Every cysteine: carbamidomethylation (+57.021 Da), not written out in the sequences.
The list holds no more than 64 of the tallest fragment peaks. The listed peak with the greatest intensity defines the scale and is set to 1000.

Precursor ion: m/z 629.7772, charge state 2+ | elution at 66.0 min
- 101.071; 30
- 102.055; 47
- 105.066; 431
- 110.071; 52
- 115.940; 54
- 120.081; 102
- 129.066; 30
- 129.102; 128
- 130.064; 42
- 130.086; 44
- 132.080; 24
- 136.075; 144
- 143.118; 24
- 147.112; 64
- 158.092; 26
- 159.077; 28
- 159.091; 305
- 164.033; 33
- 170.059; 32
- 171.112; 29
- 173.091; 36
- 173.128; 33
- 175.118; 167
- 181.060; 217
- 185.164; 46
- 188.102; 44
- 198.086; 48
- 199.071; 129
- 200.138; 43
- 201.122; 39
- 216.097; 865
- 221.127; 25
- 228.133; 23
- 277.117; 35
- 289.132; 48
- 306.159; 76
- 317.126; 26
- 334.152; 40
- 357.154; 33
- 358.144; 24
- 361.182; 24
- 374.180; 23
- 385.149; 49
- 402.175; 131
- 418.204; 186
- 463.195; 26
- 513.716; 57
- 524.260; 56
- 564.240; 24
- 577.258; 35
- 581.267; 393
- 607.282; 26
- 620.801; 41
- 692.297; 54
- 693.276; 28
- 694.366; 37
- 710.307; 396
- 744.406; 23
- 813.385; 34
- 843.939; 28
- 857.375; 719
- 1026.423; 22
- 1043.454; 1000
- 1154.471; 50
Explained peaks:
m/z 101.071: imm. Q
m/z 102.055: imm. E
m/z 120.081: imm. F
m/z 136.075: imm. Y
m/z 158.092: y1-NH3
m/z 159.091: imm. W
m/z 175.118: y1
m/z 188.102: a2
m/z 198.086: b2-H2O
m/z 199.071: b2-NH3
m/z 216.097: b2
m/z 277.117: internal-FE
m/z 306.159: internal-WF-CO
m/z 334.152: internal-WF
m/z 361.182: y3
m/z 374.180: a3
m/z 385.149: b3-NH3
m/z 402.175: b3
m/z 418.204: y4
m/z 463.195: internal-WFE
m/z 513.716: y8-NH3^2
m/z 564.240: y5-NH3
m/z 577.258: y9-H2O^2
m/z 581.267: y5
m/z 692.297: y6-H2O
m/z 693.276: y6-NH3
m/z 710.307: y6
m/z 857.375: y7
m/z 1026.423: y8-NH3
m/z 1043.454: y8
First choice: SQWFEYGGER
ID confidence: 0.99
Mods: none | Calculated mass: 1257.5415 Da | Mass error: -1.3 ppm | Bonds covered: 7 of 9 | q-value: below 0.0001 | Neutral mass: 1257.540 Da

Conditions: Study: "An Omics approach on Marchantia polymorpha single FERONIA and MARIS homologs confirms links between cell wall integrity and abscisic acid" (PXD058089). The sample comes from Marchantia polymorpha. The sample: run type: fraction series; material: thallus with rhizoids; pooled conditions: Tak-1, Tak-2, Mpfer-1, Mpmri-1; extract: strong cation exchange fractionation; fraction: SCX fraction 8. Proteins were cut into peptides with trypsin. The peptide ions were fragmented by HCD; the mass spectrometer was Q Exactive Plus.